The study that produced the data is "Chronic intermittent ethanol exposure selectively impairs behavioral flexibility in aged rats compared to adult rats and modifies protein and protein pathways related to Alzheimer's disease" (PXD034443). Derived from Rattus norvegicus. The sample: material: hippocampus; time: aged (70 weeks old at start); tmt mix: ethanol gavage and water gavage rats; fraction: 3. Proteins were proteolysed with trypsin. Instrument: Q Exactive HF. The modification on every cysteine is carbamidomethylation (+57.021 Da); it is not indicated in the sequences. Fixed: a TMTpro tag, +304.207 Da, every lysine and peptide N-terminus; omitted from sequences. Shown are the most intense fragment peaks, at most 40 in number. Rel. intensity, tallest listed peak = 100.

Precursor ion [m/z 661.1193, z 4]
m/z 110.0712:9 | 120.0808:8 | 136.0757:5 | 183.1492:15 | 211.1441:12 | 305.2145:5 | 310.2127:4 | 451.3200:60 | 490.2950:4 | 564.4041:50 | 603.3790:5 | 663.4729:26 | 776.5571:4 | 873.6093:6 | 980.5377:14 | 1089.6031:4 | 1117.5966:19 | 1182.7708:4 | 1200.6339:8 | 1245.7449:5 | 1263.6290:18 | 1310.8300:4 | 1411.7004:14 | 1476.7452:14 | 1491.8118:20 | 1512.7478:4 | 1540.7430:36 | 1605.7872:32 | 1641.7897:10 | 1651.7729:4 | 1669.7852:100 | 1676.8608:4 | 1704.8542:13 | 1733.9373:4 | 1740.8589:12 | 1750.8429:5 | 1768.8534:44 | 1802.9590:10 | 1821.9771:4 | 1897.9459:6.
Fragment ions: 451.3200 y1 +K | 564.4041 y2 +I | 663.4729 y3 +V | 776.5571 y4 +I | 873.6093 y5 +P | 490.2950 b2 +AN | 603.3790 b3 +I | 980.5377 b6 +TFE | 1117.5966 b7 +H | 1411.7004 b9 +M[Oxidation]F | 1540.7430 b10 +E | 1669.7852 b11 +E | 1768.8534 b12 +V | 1200.6339 b8-CH4SO | 1476.7452 b10-CH4SO | 1605.7872 b11-CH4SO | 1651.7729 b11-H2O | 1704.8542 b12-CH4SO | 1750.8429 b12-H2O | 1089.6031 a7 | 1512.7478 a10 | 1641.7897 a11 | 1740.8589 a12 | 183.1492 internal PI-CO | 211.1441 internal PI | 310.2127 internal VPI | 110.0712 imm. H | 120.0808 imm. F | 305.2145 whole tag
Interpretation: ANITFEHM[Oxidation]FEEVPIVIK (confidence 99%)
Mods: oxidation on M8
Calculated mass: 2640.4482 Da
Explained intensity: 86%
Backbone bonds with an ion: 12 of 16
From protein: Eukaryotic translation initiation factor 3 subunit H (Eif3h, Q6P9U8)
Position in protein: 190-206
Organism: Rattus norvegicus
Precursor neutral mass: 2640.448 Da
Stretches of unproven order: A1-N2, T4-E6, M8-F9